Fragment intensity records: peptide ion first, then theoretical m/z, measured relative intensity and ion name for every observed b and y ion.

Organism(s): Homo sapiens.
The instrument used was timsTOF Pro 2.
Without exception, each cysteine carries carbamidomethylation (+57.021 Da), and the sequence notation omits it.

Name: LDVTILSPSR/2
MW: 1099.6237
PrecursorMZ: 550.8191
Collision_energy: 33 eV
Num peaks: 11
229.1183 151 b2
328.1867 135 b3
359.2037 160 y3
429.2344 146 b4
446.2358 240 y4
542.3184 181 b5
559.3198 999 y5
672.4039 187 y6
773.4516 640 y7
872.5200 78 y8
987.5469 91 y9

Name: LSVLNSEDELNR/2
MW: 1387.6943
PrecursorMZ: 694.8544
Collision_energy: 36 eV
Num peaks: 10
289.1619 737 y2
300.1918 999 b3
527.3188 414 b5
531.2885 394 y4
646.3155 838 y5
775.3581 444 y6
862.3901 908 y7
976.4330 454 y8
1089.5171 605 y9
1275.6176 596 y11

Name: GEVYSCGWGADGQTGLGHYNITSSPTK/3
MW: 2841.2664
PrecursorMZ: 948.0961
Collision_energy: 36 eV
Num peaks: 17
286.1397 720 b3
449.2031 999 b4
519.2773 360 y5
536.2351 647 b5
696.2657 663 b6
802.4073 475 y15 2+
830.9181 237 y16 2+
939.3665 385 b8
952.4609 287 y19 2+
996.3880 287 b9
1010.5153 319 y9
1045.5005 508 y20 2+
1074.0112 508 y21 2+
1154.0266 835 y22 2+
1197.5426 532 y23 2+
1279.0742 475 y24 2+
1374.7012 197 y13

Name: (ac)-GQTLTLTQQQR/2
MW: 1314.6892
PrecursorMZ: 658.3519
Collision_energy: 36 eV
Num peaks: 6
329.1456 999 b3
431.2361 780 y3
543.2773 409 b5
660.3423 676 y5
773.4265 742 y6
1088.6058 619 y9

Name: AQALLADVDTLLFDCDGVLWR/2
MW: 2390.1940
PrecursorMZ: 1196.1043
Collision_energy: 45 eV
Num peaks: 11
384.2242 906 b4
474.2823 593 y3
568.3453 627 b6
683.3723 662 b7
782.4407 999 b8
897.4677 105 b9
998.5153 407 b10
1167.5251 453 y9
1224.6835 105 b12
1280.6093 244 y10
1371.7518 116 b13

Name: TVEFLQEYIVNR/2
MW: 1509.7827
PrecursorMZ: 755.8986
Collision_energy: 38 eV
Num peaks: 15
289.1619 725 y2
330.1660 166 b3
388.2303 916 y3
477.2344 547 b4
501.3144 428 y4
590.3184 392 b5
664.3777 773 y5
718.3770 999 b6
793.4203 107 y6
847.4196 476 b7
921.4789 714 y7
1010.4829 761 b8
1034.5629 630 y8
1181.6313 559 y9
1310.6740 535 y10

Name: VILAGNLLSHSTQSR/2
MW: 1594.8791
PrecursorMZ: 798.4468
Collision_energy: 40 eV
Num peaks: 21
213.1598 756 b2
262.1510 896 y2
326.2438 999 b3
397.2809 523 b4
454.3024 878 b5
491.2572 719 y4
568.3453 719 b6
578.2892 654 y5
681.4294 318 b7
715.3482 373 y6
802.3802 570 y7
881.5455 598 b9
915.4643 458 y8
1018.6044 290 b10
1028.5483 215 y9
1105.6365 392 b11
1142.5913 765 y10
1199.6127 523 y11
1270.6498 654 y12
1383.7339 205 y13
1421.7747 448 b14

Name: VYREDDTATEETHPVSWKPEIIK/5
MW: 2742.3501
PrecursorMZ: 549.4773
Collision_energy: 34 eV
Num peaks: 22
260.1969 413 y2
373.2809 311 y3
389.6719 557 b6 2+
419.2401 317 b3
440.1958 132 b7 2+
500.7949 269 y8 2+
502.3235 515 y4
526.2382 347 b9 2+
598.8555 490 y10 2+
599.3763 664 y5
663.3097 155 b5
727.4713 120 y6
778.3366 999 b6
782.4301 443 y13 2+
846.9514 365 y14 2+
879.3843 580 b7
897.4753 197 y15 2+
913.5505 132 y7
950.4214 245 b8
1000.5826 161 y8
1051.4691 335 b9
1196.7037 180 y10

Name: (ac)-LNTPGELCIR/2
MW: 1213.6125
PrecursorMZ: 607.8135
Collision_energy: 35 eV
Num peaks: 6
448.2337 390 y3
561.3177 999 y4
654.3093 303 b6
747.3818 213 y6
767.3934 61 b7
844.4346 206 y7

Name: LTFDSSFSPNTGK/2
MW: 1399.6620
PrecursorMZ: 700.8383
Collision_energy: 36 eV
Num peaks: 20
215.1390 181 b2
305.1819 79 y3
362.2074 18 b3
419.2249 139 y4
477.2344 193 b4
516.2776 999 y5
564.2664 108 b5
603.3097 650 y6
651.2985 84 b6
750.3781 470 y7
798.3668 31 b7
837.4101 153 y8
885.3989 27 b8
924.4421 258 y9
982.4517 33 b9
1039.4691 526 y10
1096.4945 19 b10
1186.5375 354 y11
1197.5422 47 b11
1287.5852 120 y12

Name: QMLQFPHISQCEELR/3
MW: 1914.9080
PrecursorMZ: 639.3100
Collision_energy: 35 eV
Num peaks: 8
260.1064 764 b2
461.2084 680 y7 2+
517.7504 949 y8 2+
648.3174 327 b5
708.3405 327 y11 2+
834.3774 529 y6
921.4095 999 y7
1034.4935 395 y8

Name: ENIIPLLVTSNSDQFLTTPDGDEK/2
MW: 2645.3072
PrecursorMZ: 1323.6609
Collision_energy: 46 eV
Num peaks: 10
276.1554 729 y2
357.1768 635 b3
470.2609 106 b4
563.2308 329 y5
660.2835 317 y6
761.3312 458 y7
793.4818 999 b7
862.3788 940 y8
892.5502 552 b8
1281.7048 517 b12

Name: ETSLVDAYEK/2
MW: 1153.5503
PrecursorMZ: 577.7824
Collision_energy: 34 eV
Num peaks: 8
276.1554 424 y2
318.1296 598 b3
439.2187 462 y3
510.2558 166 y4
625.2828 999 y5
724.3512 484 y6
837.4352 288 y7
924.4673 424 y8